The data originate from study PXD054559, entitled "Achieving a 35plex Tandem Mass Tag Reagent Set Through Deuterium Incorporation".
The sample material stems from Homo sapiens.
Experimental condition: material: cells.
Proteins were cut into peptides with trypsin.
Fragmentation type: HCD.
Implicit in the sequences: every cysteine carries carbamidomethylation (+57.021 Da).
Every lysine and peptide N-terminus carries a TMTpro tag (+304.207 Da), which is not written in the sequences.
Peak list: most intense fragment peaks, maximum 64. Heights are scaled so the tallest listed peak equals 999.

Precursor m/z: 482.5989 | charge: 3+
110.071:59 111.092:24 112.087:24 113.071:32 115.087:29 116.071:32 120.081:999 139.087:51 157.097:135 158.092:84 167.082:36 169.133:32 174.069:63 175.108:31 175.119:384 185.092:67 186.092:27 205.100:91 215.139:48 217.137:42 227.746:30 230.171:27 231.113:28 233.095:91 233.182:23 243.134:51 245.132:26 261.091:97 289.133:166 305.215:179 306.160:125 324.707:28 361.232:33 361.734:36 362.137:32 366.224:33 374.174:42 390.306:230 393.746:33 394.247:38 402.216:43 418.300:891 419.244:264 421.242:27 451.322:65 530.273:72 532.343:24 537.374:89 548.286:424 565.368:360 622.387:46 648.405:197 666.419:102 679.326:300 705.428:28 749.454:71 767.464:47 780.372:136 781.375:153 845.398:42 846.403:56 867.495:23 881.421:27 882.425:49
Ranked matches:
  LFTTMELMR 99%
Molecular formula: C58[13C]7H109N13[15N]2O17S2; Calculated mass: 1444.7743 Da; Intensity explained: 80%; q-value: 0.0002; Precursor neutral mass: 1444.775 Da; Order taken from the database: none
Annotation:
110.071 59 unknown
111.092 24 unknown
112.087 24 immonium R-NH3
113.071 32 unknown
115.087 29 unknown
116.071 32 unknown
120.081 999 immonium F
139.087 51 unknown
157.097 135 unknown
158.092 84 y1-NH3
167.082 36 unknown
169.133 32 unknown
174.069 63 unknown
175.108 31 unknown
175.119 384 y1
185.092 67 unknown
186.092 27 unknown
205.100 91 int(TM-CO)
215.139 48 int(EL-CO)
217.137 42 int(LM-CO)
227.746 30 unknown
230.171 27 unknown
231.113 28 unknown
233.095 91 int(TM)
233.182 23 unknown
243.134 51 int(EL)
245.132 26 int(LM)
261.091 97 int(ME)
289.133 166 y2-NH3
305.215 179 tag ion
306.160 125 y2
324.707 28 unknown
361.232 33 unknown
361.734 36 unknown
362.137 32 int(TME)
366.224 33 unknown
374.174 42 int(MEL)
390.306 230 a1
393.746 33 unknown
394.247 38 unknown
402.216 43 y3-NH3
418.300 891 b1
419.244 264 y3
421.242 27 unknown
451.322 65 unknown
530.273 72 y4-H2O
532.343 24 unknown
537.374 89 a2
548.286 424 y4
565.368 360 b2
622.387 46 unknown
648.405 197 b3-H2O
666.419 102 b3
679.326 300 y5
705.428 28 unknown
749.454 71 b4-H2O
767.464 47 b4
780.372 136 y6
781.375 153 unknown
845.398 42 unknown
846.403 56 unknown
867.495 23 unknown
881.421 27 y7
882.425 49 unknown